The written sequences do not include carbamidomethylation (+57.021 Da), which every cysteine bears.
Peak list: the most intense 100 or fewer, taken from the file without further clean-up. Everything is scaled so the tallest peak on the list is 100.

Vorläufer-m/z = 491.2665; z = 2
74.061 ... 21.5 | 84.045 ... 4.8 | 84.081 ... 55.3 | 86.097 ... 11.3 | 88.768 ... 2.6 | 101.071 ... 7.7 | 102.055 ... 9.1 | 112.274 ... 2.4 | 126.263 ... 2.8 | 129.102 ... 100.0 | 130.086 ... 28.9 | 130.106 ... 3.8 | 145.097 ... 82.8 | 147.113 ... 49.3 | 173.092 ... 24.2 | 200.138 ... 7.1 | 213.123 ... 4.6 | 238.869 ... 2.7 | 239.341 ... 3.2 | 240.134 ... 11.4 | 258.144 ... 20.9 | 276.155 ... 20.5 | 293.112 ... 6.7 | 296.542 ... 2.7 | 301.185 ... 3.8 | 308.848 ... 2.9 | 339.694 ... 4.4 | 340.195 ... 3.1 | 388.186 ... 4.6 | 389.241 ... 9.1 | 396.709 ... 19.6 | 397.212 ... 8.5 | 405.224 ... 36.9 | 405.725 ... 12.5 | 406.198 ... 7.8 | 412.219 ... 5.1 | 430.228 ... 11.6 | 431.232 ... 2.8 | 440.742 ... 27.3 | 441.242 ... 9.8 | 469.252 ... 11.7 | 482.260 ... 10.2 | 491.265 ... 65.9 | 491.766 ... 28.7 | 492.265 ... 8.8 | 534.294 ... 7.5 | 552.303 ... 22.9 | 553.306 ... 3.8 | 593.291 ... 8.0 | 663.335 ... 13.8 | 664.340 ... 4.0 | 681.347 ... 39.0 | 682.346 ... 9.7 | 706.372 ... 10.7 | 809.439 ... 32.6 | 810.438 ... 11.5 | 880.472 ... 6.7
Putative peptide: TAKEYLEK [99%]
PTMs: none
Monoisotopic mass: 980.5179 Da
Precursor error: +0.6 ppm
Explained intensity: 93%
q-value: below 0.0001
Source protein: Oligopeptide ABC transporter (Binding lipoprotein) (BATR1942_03350, A0ABM5LUU7)
Taxon: Bacillus atrophaeus
Measured neutral mass: 980.518 Da
Order not fixed by the main ion series: none
Interpreted peaks:
  74.061 a1
  84.045 imm E-H2O
  84.081 imm K-NH3
  86.097 imm L/I
  102.055 imm E
  129.102 y1-H2O
  130.086 y1-NH3
  130.106 y1-H2O iso1
  145.097 a2
  147.113 y1
  173.092 b2
  200.138 int(AK)
  258.144 y2-H2O
  276.155 y2
  293.112 int(EY)
  301.185 b3
  388.186 int(EYL-H2O)
  389.241 y3
  396.709 y6-NH3++
  397.212 y6-NH3++ iso1
  405.224 y6++
  405.725 y6++ iso1
  406.198 int(EYL)
  412.219 b4-H2O
  430.228 b4
  431.232 b4 iso1
  440.742 y7++
  441.242 y7++ iso1
  482.260 parent-H2O++
  491.265 parent++
  491.766 parent++ iso1
  492.265 parent++ iso2
  534.294 y4-H2O
  552.303 y4
  553.306 y4 iso1
  593.291 b5
  663.335 y5-H2O
  664.340 y5-H2O iso1
  681.347 y5
  682.346 y5 iso1
  706.372 b6
  809.439 y6
  810.438 y6 iso1
  880.472 y7

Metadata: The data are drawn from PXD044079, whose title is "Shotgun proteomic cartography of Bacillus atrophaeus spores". The sample material stems from Bacillus atrophaeus ATCC 9372. Sample conditions: strain: ATCC 9372; material: spores; extract: SDS-PAGE single band, trypsin digest. Digest: trypsin. The measurements were made on Q Exactive HF.